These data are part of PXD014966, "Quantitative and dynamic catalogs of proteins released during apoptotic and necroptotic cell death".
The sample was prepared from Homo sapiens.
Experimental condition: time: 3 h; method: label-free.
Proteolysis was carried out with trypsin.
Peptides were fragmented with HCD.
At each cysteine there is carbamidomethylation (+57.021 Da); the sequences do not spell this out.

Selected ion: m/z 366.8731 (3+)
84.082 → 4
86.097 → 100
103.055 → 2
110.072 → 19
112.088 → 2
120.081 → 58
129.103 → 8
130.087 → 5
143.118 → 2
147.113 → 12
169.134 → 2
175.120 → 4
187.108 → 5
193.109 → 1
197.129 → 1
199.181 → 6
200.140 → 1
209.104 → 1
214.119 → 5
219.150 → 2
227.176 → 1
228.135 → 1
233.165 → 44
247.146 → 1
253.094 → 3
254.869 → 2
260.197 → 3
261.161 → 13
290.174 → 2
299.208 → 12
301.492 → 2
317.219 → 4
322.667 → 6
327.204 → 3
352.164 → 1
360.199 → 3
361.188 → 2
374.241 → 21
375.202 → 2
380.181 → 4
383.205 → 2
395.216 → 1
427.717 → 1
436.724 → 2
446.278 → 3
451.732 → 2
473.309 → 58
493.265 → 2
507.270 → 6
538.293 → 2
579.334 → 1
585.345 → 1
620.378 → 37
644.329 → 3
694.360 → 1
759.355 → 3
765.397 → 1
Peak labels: y1 = 175.120, y3 = 360.199, y4 = 507.270, y5 = 644.329, y5++ = 322.667, y6 = 759.355, y6++ = 380.181, y7++ = 436.724, y8++ = 493.265, b2 = 227.176, y7-H2O++ = 427.717, a2 = 199.181, int(DH) = 253.094, imm(L/I) = 86.097, imm(H) = 110.072, imm(R-NH3) = 112.088, imm(F) = 120.081
Proposed peptide: ILLDHFANR, favoured, 75% or LLLDHFANR, outside chance, 25%
These differ only by I and L, which have the same mass.
Observed mass: 1097.597 Da